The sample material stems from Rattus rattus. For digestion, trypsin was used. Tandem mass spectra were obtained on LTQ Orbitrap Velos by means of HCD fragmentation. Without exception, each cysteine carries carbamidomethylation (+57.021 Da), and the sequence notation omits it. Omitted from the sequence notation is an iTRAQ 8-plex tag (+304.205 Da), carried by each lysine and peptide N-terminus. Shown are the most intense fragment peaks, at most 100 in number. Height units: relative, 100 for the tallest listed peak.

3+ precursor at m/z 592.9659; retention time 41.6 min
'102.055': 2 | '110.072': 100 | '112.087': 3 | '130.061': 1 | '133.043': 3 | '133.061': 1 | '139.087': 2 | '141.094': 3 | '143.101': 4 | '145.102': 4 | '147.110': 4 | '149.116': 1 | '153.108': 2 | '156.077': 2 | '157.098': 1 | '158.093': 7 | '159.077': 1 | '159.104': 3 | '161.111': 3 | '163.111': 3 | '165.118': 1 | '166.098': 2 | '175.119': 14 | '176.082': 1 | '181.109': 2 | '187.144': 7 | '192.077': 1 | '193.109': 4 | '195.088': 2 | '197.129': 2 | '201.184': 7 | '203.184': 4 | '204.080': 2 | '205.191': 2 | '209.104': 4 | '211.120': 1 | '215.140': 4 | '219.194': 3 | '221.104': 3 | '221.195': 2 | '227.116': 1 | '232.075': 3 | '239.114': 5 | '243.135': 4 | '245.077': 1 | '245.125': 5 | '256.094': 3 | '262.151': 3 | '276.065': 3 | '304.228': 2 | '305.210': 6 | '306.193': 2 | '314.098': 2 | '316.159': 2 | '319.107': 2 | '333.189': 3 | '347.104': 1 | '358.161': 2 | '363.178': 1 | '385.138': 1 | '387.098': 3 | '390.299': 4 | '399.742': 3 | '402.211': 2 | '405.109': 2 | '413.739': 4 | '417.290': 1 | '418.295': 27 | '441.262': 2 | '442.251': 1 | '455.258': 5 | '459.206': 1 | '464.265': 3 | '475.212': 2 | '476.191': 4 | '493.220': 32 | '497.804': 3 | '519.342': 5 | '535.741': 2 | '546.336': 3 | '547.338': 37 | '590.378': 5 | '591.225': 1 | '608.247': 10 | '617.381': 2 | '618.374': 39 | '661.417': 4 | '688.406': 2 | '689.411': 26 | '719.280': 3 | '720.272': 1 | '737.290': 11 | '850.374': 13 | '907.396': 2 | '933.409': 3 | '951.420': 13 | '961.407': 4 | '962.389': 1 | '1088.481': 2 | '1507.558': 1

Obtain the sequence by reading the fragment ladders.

The neutral mass calculated from the precursor m/z 592.9659 and charge 3+ is 1775.876 Da.

y ladder, read from the C-terminal end, beginning with water plus a proton (19.018):
y1 175.119: +156.101 = R
y2 262.151: +87.032 = S
y3 333.189: +71.038 = A
y4 493.220: +160.031 = C(+57.02)
y5 608.247: +115.027 = D
y6 737.290: +129.043 = E
y7 850.374: +113.084 = L/I
y8 951.420: +101.046 = T
y9 1088.481: +137.061 = H
Gap from the last y ion to MH+: 688.40 = a gap, left open

The b ladder begins at 1.007 (a proton) and is read from the N-terminus:
b1 418.295: +417.288 = L/I with the terminal +304.21
b2 547.338: +129.043 = E
b3 618.374: +71.036 = A
b4 689.411: +71.037 = A

The peptide that matches is LEAAHTLEDCASR, with a calculated mass of 1775.878 Da. Note that the steps do not separate L from I.

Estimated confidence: 99%
Fragment annotation: immonium E 102.055 | immonium H 110.072 | immonium R-NH3 112.087 | immonium C(cam) 133.043 | y1-NH3 158.093 | AS internal 159.077 | y1 175.119 | AH-CO internal 181.109 | TL-CO internal 187.144 | TL-H2O internal 197.129 | CA-CO internal 204.080 | AH internal 209.104 | HT-CO internal 211.120 | TL internal 215.140 | HT-H2O internal 221.104 | CA internal 232.075 | HT internal 239.114 | LE internal 243.135 | ED internal 245.077 | y2-NH3 245.125 | y2 262.151 | DC internal 276.065 | cleaved tag 305.210 | y3-NH3 316.159 | CAS internal 319.107 | y3 333.189 | DCA internal 347.104 | LED internal 358.161 | EDC-H2O internal 387.098 | a1 390.299 | EDC internal 405.109 | b5²⁺ 413.739 | b1 418.295 | b6-H2O²⁺ 455.258 | TLED internal 459.206 | b6²⁺ 464.265 | y4-H2O 475.212 | y4-NH3 476.191 | y4 493.220 | a2 519.342 | y9-H2O²⁺ 535.741 | b2 547.338 | a3 590.378 | y5-NH3 591.225 | y5 608.247 | b3 618.374 | a4 661.417 | b4 689.411 | y6-H2O 719.280 | y6-H2O 13C 720.272 | y6 737.290 | y7 850.374 | y8-H2O 933.409 | y8 951.420 | y9 1088.481